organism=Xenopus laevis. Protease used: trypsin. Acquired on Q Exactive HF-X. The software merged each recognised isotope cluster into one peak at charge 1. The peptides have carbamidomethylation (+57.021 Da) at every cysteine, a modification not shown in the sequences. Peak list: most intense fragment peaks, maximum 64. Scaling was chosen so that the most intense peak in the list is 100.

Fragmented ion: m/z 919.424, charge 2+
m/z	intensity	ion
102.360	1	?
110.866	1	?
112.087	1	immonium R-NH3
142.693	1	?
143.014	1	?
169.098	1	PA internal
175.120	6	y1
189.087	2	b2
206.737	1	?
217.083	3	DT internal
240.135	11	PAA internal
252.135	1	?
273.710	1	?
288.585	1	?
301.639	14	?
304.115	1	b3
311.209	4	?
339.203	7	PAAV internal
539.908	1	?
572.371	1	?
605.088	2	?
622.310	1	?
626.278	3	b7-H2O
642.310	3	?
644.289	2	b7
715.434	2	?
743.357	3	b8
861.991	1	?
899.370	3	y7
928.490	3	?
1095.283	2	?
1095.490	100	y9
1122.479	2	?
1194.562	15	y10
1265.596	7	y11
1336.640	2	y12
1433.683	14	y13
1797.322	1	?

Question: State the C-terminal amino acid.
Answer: R = arginine.

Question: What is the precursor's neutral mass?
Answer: 1836.833 Da = 2 × (m/z − 1.00728).

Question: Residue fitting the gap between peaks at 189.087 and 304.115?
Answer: Measured gap 115.028 versus residue mass 115.027: a match to aspartate (D).

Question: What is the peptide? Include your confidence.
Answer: TSDTPAAVPVACYQSDR, 99%

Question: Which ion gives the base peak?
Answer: Assignment for m/z 1095.490: y9, i.e. the last 9 residues (PVACYQSDR), charge 1+.

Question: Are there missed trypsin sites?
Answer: No.

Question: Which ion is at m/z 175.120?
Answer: The peak at m/z 175.120 comes from y1, that is, the last residue (R), charge 1+.

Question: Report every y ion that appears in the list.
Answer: y1, y7, y9, y10, y11, y12 and y13.